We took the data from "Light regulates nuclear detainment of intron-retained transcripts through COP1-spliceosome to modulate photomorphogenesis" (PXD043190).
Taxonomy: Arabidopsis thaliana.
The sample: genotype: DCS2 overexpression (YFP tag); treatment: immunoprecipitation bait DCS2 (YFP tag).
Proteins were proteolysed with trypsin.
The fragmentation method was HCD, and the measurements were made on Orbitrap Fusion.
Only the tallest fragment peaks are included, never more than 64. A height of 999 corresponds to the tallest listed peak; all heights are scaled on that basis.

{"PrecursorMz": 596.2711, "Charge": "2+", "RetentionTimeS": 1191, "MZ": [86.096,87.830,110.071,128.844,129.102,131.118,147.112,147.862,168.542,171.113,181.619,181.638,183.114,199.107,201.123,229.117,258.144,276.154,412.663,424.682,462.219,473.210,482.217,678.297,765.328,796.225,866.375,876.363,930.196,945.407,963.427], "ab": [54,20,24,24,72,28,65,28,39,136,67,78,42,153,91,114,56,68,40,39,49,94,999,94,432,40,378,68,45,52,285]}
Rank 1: LDPTSSEGEEK (prob. 99%)
Precursor mass error: -2.2 ppm | Share of listed intensity explained: 86% | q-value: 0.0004 | Precursor neutral mass: 1190.528 Da | Order not fixed by the main ion series: L1-D2, S6-E7, G8-E9
Annotation: 147.11 = y1 | 276.15 = y2 | 462.22 = y4 | 678.30 = y6 | 765.33 = y7 | 866.38 = y8 | 963.43 = y9 | 482.22 = y9^2 | 229.12 = b2 | 129.10 = y1-H2O | 258.14 = y2-H2O | 424.68 = y8-H2O^2 | 945.41 = y9-H2O | 473.21 = y9-H2O^2 | 201.12 = a2 | 171.11 = internal PT-CO | 199.11 = internal PT | 86.10 = imm. L/I